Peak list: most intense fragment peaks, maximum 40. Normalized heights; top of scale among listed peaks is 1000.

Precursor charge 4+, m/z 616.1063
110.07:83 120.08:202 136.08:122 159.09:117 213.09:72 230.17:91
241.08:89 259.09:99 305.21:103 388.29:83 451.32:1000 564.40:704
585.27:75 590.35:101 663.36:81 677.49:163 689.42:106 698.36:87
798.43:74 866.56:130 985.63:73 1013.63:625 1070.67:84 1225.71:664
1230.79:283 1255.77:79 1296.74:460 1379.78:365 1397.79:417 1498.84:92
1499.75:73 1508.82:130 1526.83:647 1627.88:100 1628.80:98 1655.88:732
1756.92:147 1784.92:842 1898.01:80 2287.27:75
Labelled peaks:
mz,ion
451.32,y1
564.40,y2
677.49,y3
798.43,y11++
866.56,b2
1013.63,b3
1225.71,b5
1296.74,b6
1397.79,b7
1526.83,b8
1655.88,b9
1784.92,b10
1898.01,b11
1379.78,b7-H2O
1508.82,b8-H2O
985.63,a3
1498.84,a8
1627.88,a9
1756.92,a10
213.09,int(PD)
241.08,int(EE-H2O)
259.09,int(EE)
120.08,immonium F
305.21,intact tag
Candidates:
1) [TMTpro]-EK[TMTpro]FPDATEEELLK[TMTpro], 99%
Formula: C93[13C]21H184N18[15N]6O34
Theoretical neutral mass: 2460.3933 Da
Error: +1.1 ppm
Cleavages seen: 10 of 12
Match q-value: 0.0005
Taxon: Rattus norvegicus
Neutral mass: 2460.396 Da
Residues the ladder does not order: E1-K2, P4-D5

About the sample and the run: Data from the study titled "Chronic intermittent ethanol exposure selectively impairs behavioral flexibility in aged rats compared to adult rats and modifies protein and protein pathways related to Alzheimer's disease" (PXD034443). The sample comes from Rattus norvegicus. Sample conditions: material: hippocampus; time: young adult (8 weeks old at start); tmt mix: ethanol gavage and water gavage rats; fraction: 20. Digestion of the proteins employed trypsin. For these measurements the instrument was Q Exactive HF.